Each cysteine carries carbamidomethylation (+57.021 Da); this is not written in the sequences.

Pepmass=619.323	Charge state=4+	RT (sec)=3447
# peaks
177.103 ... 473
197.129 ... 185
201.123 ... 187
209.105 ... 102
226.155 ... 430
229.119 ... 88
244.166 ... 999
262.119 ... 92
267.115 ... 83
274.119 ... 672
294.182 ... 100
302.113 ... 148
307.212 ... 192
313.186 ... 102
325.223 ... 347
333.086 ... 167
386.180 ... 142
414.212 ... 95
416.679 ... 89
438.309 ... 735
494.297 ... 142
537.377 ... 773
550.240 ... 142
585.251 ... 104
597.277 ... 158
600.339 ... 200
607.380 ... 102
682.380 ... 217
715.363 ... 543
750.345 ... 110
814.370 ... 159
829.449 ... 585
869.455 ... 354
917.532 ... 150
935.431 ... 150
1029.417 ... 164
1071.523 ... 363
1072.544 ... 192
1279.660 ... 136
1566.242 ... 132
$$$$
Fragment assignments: 244.166 (y2 +PK) | 600.339 (y5 +LEN) | 715.363 (y6 +D) | 226.155 (b2 +KP) | 325.223 (b3 +V) | 438.309 (b4 +I) | 537.377 (b5 +V) | 869.455 (b8 +CGD) | 307.212 (b3-H2O) | 197.129 (internal PV) | 201.123 (internal DL-CO) | 209.105 (internal AH) | 229.119 (internal DL) | 333.086 (internal CGD)
Candidate: KPVIVCGDLNVAHNEIDLENPK
How sure: 90%
Mods: only the fixed ones
Backbone bonds with an ion: 8 of 21
Neutral mass: 2473.263 Da
Order not shown by the fragments: K1-P2, C6-D8, L9-I16, L18-N20, P21-K22
Likely also present: DRNPNESSEFSTSLFK, charge 3, m/z 619.96; its peaks: 294.182 (y2) | 386.180 (b3) | 494.297 (y4) | 597.277 (b5) | 682.380 (y6) | 829.449 (y7)

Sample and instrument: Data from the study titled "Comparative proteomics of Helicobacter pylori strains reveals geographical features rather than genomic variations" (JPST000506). Conditions of this sample: organism: Helicobacter pylori. Proteins were subjected to digestion with trypsin.